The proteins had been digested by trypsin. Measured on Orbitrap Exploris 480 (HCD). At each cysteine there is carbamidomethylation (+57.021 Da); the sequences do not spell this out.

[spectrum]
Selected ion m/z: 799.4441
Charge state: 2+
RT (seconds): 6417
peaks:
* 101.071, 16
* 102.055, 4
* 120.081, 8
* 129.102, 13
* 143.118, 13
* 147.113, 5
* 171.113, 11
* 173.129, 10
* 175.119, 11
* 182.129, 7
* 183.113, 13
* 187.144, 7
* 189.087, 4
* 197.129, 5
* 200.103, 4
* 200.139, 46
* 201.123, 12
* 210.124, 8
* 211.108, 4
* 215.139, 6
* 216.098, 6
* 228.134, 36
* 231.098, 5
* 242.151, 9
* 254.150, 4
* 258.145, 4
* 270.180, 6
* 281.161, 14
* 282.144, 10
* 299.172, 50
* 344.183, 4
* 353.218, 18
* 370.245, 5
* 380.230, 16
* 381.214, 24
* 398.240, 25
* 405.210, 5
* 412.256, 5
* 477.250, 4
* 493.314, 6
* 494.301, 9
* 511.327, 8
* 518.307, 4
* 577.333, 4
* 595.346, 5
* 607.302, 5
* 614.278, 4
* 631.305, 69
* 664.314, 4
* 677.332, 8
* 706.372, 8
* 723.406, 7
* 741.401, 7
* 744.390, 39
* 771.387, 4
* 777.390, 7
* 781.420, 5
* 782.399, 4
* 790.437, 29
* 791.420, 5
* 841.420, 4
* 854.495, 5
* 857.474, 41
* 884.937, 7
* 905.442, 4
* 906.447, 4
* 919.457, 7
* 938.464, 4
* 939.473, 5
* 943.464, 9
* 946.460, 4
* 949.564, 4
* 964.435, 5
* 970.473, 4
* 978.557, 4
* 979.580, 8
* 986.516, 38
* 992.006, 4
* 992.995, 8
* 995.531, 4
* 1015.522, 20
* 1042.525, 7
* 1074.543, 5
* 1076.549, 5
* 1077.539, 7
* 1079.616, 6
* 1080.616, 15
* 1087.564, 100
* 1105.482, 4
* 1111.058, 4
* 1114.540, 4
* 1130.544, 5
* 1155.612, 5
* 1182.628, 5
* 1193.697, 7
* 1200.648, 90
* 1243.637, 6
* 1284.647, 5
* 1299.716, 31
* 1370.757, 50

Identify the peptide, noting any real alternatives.
#1 QVAVLTEILPETER: almost certain

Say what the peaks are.
a1 101.071, E immonium 102.055, y1 175.119, int. LT-CO 187.144, int. LT-H2O 197.129, a2 200.139, b2-H2O 210.124, b2-NH3 211.108, int. LT 215.139, b2 228.134, int. TE 231.098, int. VAV 270.180, b3-H2O 281.161, b3-NH3 282.144, b3 299.172, int. LTE 344.183, a4 370.245, b4-H2O 380.230, b4-NH3 381.214, b4 398.240, y3 405.210, b5-H2O 493.314, b5-NH3 494.301, b5 511.327, b6-NH3 595.346, y5-NH3 614.278, y5 631.305, b7-H2O 723.406, y6 744.390, prec-H2O++ 790.437, b8 854.495, y7 857.474, b9-H2O 949.564, y8 986.516, y9 1087.564, y10-H2O 1182.628, y10 1200.648, y11 1299.716, y12 1370.757
Further peaks fit a co-eluting peptide: VADGAFTSDYKLDPGEDVPVFR/3 at m/z 800.05, with b2 171.113, y4 518.307, y9 1015.522, y10 1130.544, y11 1243.637